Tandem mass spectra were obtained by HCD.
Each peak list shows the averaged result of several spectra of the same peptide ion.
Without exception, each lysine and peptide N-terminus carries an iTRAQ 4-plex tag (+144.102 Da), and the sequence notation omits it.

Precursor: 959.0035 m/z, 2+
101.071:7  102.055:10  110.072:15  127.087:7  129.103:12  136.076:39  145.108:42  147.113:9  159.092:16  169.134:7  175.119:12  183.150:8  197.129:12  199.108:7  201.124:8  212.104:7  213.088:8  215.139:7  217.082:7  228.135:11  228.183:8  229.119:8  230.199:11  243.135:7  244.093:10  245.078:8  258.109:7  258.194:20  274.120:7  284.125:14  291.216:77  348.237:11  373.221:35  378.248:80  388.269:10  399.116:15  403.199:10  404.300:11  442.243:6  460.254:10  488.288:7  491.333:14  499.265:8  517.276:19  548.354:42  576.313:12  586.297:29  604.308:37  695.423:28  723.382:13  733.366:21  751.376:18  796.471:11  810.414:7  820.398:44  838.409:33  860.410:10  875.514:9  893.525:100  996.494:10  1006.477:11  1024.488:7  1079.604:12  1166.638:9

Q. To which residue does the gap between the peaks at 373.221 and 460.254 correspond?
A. The gap amounts to 87.033; the matching residue is serine (S) at residue mass 87.032.

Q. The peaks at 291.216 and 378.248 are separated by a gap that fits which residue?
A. That is a gap of 87.032, so it matches serine (S) (residue mass 87.032).

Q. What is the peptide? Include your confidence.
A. LDSGSFSWPTFGISK [99%]

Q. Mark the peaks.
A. intact tag (145.108), Imm-W (159.092), internal PT (199.108), internal IS (201.124), a1 (230.199), b1 (258.194), internal SW (274.120), y1 (291.216), b2 (373.221), y2 (378.248), internal PTFG (403.199), b3-18 (442.243), b3 (460.254), y3 (491.333), b4-18 (499.265), b4 (517.276), y4 (548.354), a5 (576.313), b5-18 (586.297), b5 (604.308), y5 (695.423), a6 (723.382), b6-18 (733.366), b6 (751.376), y6 (796.471), a7 (810.414), b7-18 (820.398), b7 (838.409), y7-18 (875.514), y7 (893.525), a8 (996.494), b8-18 (1006.477), b8 (1024.488), y8 (1079.604), y9 (1166.638)

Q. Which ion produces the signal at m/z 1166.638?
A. For m/z 1166.638, the assignment is y9: the last 9 residues (SWPTFGISK), charge 1+.

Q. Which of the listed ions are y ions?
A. y1, y2, y3, y4, y5, y6, y7, y8 and y9.

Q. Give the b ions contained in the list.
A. b1, b2, b3, b4, b5, b6, b7 and b8.